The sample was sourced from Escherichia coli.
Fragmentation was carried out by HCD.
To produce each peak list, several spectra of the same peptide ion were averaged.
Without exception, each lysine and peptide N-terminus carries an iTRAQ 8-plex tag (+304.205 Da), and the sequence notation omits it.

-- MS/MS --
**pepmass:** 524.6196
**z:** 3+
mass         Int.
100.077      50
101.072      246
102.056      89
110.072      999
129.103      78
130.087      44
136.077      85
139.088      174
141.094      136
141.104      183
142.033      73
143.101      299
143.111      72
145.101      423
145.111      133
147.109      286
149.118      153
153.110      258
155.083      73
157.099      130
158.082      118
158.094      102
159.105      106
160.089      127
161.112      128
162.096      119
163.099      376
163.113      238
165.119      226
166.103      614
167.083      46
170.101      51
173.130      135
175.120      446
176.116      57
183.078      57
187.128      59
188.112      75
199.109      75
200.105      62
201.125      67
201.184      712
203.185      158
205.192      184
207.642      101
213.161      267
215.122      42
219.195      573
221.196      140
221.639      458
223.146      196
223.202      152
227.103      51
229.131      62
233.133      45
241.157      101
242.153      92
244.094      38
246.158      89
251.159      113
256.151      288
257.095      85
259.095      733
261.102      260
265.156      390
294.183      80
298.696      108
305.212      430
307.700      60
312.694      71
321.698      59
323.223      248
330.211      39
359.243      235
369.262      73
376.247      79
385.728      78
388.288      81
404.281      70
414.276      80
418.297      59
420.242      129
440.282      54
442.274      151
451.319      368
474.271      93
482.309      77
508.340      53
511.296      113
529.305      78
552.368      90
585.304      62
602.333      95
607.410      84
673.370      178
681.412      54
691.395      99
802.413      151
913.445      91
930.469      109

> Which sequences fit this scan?
HSLQEAQDIAR
Conf.: confident

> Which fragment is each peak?
imm. H (110.072), b1++ (221.639), y1+ (175.120), whole tag (305.212), b2++ (265.156), b2-H2O++ (256.151), imm. Q (101.072), y3+ (359.243), y6+ (673.370), b1+ (442.274), y7+ (802.413), b2-H2O+ (511.296), y8+ (930.469), y1-NH3+ (158.094), y5+ (602.333), y4+ (474.271), y8-NH3+ (913.445), imm. E (102.056), y2+ (246.158), a1+ (414.276), b4++ (385.728), b2+ (529.305), b3-H2O++ (312.694), y2-NH3+ (229.131), y5-NH3+ (585.304), b3++ (321.698)

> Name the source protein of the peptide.
S-ribosylhomocysteine lyase (luxS, P45578), residues 134 to 144.

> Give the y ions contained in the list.
y1, y2, y3, y4, y5, y6, y7 and y8.